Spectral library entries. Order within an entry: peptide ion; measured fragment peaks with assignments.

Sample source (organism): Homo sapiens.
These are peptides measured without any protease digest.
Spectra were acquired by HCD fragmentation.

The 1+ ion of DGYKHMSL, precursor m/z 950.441
110.071 193 imm H
129.102 360
136.076 129 imm Y
138.055 37
178.256 62
193.108 111
231.124 576
241.112 88 internal HM-28
269.107 510 internal HM
292.167 55 internal YK
298.140 30
308.120 44
336.119 58 b3
350.175 34 y3
356.139 69 internal HMS
374.146 45
397.200 47 internal KHM
468.237 81
469.223 125 y4-18
487.233 545 y4
557.286 78
566.234 35
573.276 86 a5
583.263 999 b5-18
601.273 105 b5
615.328 113 y5
617.289 54
656.318 129
704.317 107 a6
705.350 27
714.307 59 b6-18
732.315 449 b6
801.339 60 b7-18
819.345 135 b7
835.413 92 y7
837.354 35
915.574 35
932.428 71 precursor-18
932.626 104
933.583 464
Certainty: confident, 99%

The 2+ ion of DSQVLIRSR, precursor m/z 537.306
101.071 589 imm Q
106.386 142
110.071 283
129.102 349
129.887 151
130.555 145
136.076 140
137.017 146
171.038 146
175.071 357 a2
175.119 360 y1
203.067 252 b2
216.098 236 internal SQ
262.152 265 y2
313.116 296 b3-18
323.910 303
331.126 369 b3
338.881 221
363.099 141
372.248 301 y6(2+)
397.882 152
400.781 170
416.863 254
430.193 254 b4
436.279 233 y7(2+)
477.841 148
479.794 999 y8(2+)
514.309 519 y4-17
519.257 783
528.795 242 precursor-17(2+)
582.072 153
627.397 801 y5-17
644.420 370 y5
726.462 603 y6-17
743.495 241 y6
791.542 149
815.731 172
854.522 283 y7-17
917.507 255
973.068 151
Certainty: confident, 99%

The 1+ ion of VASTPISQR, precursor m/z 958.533
112.087 47 imm R-17
138.055 59
146.557 126
158.093 60
171.113 50 b2
175.119 486 y1
178.268 64
183.150 126 internal PI-28
211.145 91 internal PI
216.099 120 internal SQ
286.152 85
298.178 141 internal PIS
303.178 121 y2
341.183 151 b4-18
356.157 104
359.194 66 b4
373.184 264
390.209 135 y3
420.224 59
426.233 123 internal PISQ
438.236 91 b5-18
443.261 59
456.246 83 b5
540.318 151
551.321 83 b6-18
566.295 88
583.321 688 y5-17
600.347 311 y5
638.351 50 b7-18
684.371 69 y6-17
701.399 69 y6
788.425 56 y7
910.511 55
914.506 999
916.514 78
922.514 53
923.496 46
928.526 195
940.521 594 precursor-18
941.512 314 precursor-17
Certainty: confident, 99%

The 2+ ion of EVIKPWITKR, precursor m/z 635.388
129.102 383
133.061 16
146.560 18
175.119 87 y1
178.261 46
183.112 21
186.125 16
200.139 36
201.124 138 a2
211.108 30 b2-18
228.134 26
229.119 238 b2
242.187 153 internal IK
265.172 15
276.135 20
342.202 32 b3
353.241 15
356.192 45
390.181 14
397.267 18
400.745 50 y6(2+)
404.262 26 y3
441.289 28
464.790 132 y7(2+)
485.315 23
517.344 29 y4
521.334 52 y8(2+)
521.828 15
570.867 25 y9(2+)
573.373 21
626.386 179 precursor-18(2+)
703.427 54 y5
745.889 14
783.460 36
800.479 999 y6
928.572 195 y7
968.516 17
1041.656 100 y8
1075.568 15
1095.626 17
Certainty: confident, 99%